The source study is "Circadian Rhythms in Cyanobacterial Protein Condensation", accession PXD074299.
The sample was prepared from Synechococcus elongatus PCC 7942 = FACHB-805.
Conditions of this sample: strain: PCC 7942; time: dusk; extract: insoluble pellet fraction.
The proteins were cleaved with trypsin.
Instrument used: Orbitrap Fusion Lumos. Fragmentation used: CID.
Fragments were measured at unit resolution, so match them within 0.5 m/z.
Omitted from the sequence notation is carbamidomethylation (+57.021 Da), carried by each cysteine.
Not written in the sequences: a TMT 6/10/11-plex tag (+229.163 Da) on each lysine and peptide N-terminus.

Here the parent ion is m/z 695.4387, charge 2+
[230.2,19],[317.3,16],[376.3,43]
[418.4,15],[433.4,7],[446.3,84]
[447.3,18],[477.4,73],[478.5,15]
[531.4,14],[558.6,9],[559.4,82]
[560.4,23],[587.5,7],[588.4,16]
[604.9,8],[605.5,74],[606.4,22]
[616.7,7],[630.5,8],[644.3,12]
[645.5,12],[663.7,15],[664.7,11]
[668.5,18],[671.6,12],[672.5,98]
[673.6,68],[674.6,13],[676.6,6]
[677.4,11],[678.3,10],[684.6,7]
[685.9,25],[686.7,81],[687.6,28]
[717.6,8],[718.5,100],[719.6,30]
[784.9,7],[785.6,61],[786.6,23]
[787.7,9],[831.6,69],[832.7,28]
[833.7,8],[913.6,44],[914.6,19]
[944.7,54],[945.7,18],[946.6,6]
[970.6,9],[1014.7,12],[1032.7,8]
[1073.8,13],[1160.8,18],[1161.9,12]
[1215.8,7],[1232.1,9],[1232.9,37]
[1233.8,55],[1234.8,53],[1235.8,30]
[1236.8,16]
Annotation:
317.3  b1
376.3  y1
418.4  a2
446.3  b2
447.3  b2 13C
477.4  y2
478.5  y2 13C
531.4  a3
559.4  b3
560.4  b3 13C
587.5  y3-18
588.4  y3-17
605.5  y3
606.4  y3 13C
672.5  b4
686.7  parent-18^2
718.5  y4
719.6  y4 13C
785.6  b5
786.6  b5 13C
831.6  y5
832.7  y5 13C
913.6  b6
914.6  b6 13C
944.7  y6
945.7  y6 13C
1014.7  b7
1073.8  y7
Putative peptide: SEIILQTK (very high)
Formula: C57[13C]8H114N12[15N]2O18
Precursor mass error: -1.2 ppm
Intensity explained: 66%
Bond coverage: 7 of 7
Protein match: NADP-dependent oxidoreductase domain-containing protein (Synpcc7942_1747, Q31ME2)
Location: 81-88
Taxon: Synechococcus elongatus
Measured neutral mass: 1388.863 Da
Order not shown by the fragments: none